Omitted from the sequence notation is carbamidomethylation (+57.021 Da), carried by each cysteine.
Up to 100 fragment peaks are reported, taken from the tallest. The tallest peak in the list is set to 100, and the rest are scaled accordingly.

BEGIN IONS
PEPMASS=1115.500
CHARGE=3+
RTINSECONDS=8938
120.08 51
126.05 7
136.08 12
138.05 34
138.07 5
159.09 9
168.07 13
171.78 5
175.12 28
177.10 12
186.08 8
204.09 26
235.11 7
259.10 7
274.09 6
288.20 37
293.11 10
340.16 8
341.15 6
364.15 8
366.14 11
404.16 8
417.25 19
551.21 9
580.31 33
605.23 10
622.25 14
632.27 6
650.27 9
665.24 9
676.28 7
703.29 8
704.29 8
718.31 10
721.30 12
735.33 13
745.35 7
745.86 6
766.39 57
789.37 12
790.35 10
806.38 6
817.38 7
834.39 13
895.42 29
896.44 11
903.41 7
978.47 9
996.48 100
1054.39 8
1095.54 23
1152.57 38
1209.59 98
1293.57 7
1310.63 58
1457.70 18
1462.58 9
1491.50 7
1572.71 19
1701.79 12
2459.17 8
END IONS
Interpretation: VNGSYEALSGGSTSEGFEDFTGGVTEWYELR [very high]
Elemental formula: C147H210N36O54 | Calculated monoisotopic mass: 3343.4793 Da | Share of listed intensity explained: 71% | Bond coverage: 17 of 30 | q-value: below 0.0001 | Protein match: Calpain-1 catalytic subunit (CAPN1, P07384) | Taxon: Homo sapiens
Labelled peaks: imm. F at 120.08, imm. Y at 136.08, imm. W at 159.09, y1 at 175.12, internal NGS at 259.10, y2 at 288.20, internal YE at 293.11, b4-H2O at 340.16, b4-NH3 at 341.15, internal YEA at 364.15, y3 at 417.25, y4 at 580.31, b6-H2O at 632.27, b6 at 650.27, b7-H2O at 703.29, b7-NH3 at 704.29, b7 at 721.30, y5 at 766.39, b8-NH3 at 817.38, b8 at 834.39, y6 at 895.42, b9-H2O at 903.41, y7 at 996.48, y8 at 1095.54, y9 at 1152.57, y10 at 1209.59, b14-NH3 at 1293.57, y11 at 1310.63, y12 at 1457.70, y13 at 1572.71, y14 at 1701.79

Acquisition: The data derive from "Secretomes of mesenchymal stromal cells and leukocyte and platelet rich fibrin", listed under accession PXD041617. Taxonomy: Homo sapiens. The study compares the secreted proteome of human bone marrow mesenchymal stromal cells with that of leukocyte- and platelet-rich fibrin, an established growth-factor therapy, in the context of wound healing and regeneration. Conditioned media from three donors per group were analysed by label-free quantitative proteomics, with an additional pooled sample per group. Sample details: material: L-PRF conditioned medium; extract: conditioned medium, 3 kDa ultrafiltration. The protease here was trypsin. MS2 spectra: HCD, acquired on LTQ Orbitrap Elite.